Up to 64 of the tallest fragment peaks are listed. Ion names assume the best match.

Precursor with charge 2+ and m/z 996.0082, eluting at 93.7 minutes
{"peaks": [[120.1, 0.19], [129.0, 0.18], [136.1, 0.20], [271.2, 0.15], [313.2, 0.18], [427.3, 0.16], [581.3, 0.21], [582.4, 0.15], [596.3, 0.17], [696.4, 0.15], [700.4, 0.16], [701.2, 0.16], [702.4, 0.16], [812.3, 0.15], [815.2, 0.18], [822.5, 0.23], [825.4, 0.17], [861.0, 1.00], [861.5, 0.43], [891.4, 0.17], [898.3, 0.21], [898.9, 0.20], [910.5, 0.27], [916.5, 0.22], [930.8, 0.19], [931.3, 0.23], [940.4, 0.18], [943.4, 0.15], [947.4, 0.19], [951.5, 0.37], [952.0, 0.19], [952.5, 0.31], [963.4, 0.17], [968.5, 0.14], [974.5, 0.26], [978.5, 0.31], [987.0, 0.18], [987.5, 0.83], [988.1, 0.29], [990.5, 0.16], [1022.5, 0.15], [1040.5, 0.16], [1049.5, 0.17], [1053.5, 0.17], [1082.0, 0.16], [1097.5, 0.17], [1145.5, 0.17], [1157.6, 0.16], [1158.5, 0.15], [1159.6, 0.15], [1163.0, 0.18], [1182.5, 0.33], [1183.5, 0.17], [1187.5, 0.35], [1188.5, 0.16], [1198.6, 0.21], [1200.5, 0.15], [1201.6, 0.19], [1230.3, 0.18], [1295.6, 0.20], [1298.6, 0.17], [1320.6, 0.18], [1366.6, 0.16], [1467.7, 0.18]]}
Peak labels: {"581.3": "y(5)", "825.4": "y(7)", "940.4": "y(8)", "1053.5": "y(9)", "1182.5": "y(10)", "1366.6": "y(12)", "1467.7": "y(13)", "861.0": "y(16)^2+", "271.2": "b(2)", "696.4": "b(7) or y(6)", "910.5": "y(17)^2+ or a(9)", "1295.6": "y(11) or b(12)", "987.5": "p-H2O^2+", "120.1": "imm(F)", "1183.5": "y(10) isotope"}
Match: K(carb)VPGVTAIELDEDTGTFR (prob. 65%) / (carb)-KVPGVTAIELDEDTGTFR (prob. 15%)
The site of the modification is ambiguous.
Precursor neutral mass: 1990.002 Da

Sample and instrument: The sample was sourced from Homo sapiens. Digestion: trypsin. Setup: Orbitrap Fusion Lumos, HCD. Fragments were measured at unit resolution, so match them within 0.5 m/z.